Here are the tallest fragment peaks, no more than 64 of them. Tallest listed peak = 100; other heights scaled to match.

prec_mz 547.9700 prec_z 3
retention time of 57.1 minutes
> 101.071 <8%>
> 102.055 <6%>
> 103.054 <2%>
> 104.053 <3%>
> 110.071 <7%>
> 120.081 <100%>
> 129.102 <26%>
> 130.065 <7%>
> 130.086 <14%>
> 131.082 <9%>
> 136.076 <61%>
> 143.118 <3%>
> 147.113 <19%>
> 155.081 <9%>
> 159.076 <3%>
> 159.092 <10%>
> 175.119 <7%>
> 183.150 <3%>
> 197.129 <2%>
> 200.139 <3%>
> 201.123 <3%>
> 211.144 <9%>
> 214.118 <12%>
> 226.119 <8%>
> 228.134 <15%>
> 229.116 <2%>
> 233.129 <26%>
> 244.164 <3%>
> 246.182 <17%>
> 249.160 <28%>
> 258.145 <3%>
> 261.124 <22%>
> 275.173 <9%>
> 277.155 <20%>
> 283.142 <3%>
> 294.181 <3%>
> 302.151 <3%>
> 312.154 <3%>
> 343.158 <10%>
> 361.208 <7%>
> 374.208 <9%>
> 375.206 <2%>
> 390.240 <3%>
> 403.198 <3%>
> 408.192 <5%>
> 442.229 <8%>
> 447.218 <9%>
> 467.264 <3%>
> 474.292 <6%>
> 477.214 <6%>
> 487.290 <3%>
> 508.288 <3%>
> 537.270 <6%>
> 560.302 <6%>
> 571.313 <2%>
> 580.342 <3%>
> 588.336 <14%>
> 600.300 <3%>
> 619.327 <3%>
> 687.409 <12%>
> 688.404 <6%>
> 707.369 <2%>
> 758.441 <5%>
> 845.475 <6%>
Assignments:
y1 147.113
y2 246.182
y3 361.208
y4 474.292
y5 588.336
y6 687.409
y7 758.441
y8 845.475
b2 277.155
b3 390.240
b4 487.290
y1-H2O 129.102
y1-NH3 130.086
y5-NH3 571.313
a2 249.160
SA-CO internal 131.082
SA internal 159.076
LP-CO internal 183.150
NL-CO internal 200.139
LD-CO internal 201.123
LP internal 211.144
VN internal 214.118
NL internal 228.134
LD internal 229.116
PY-CO internal 233.129
SAV internal 258.145
PY internal 261.124
LPY internal 374.208
PYF internal 408.192
VNLD internal 442.229
immonium F 120.081
immonium Y 136.076
Rank 1: YILPYFSAVNLDVK [0.99]
PTMs: none; Formula: C80H120N16O21; Calculated monoisotopic mass: 1640.8814 Da; Precursor error: +4.1 ppm; Share of listed intensity explained: 75%; Observed mass: 1640.888 Da

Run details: The sample under study is from Homo sapiens. Conditions of this sample: material: ejaculated spermatozoa. Spectra were acquired by HCD fragmentation.